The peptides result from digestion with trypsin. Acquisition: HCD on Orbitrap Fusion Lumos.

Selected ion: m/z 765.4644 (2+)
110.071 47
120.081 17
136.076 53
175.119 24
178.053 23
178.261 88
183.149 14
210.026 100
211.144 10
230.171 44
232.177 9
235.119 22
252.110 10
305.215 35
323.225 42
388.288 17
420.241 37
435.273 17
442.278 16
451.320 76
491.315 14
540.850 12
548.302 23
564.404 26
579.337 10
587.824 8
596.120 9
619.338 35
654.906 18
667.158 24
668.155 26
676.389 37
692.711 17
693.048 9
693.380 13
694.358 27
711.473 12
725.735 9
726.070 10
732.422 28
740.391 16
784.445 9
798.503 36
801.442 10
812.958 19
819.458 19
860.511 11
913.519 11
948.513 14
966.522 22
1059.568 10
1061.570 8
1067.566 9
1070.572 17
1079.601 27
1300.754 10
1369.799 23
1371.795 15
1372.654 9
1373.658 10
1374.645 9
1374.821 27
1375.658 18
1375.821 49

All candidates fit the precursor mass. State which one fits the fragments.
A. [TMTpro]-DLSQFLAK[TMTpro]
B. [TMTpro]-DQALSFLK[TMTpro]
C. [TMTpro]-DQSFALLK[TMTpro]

Option B. Matched b and y fragment ions: 3 for A, 11 for B and 6 for C.

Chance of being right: 0.99
Peaks accounted for:
451.320 → y1+
420.241 → b1+
798.503 → y4+
305.215 → intact tag
619.338 → b3+
732.422 → b4+
1079.601 → b7+
564.404 → y2+
548.302 → b2+
966.522 → b6+
819.458 → b5+
120.081 → F immonium
948.513 → b6-H2O+
711.473 → y3+
801.442 → b5-H2O+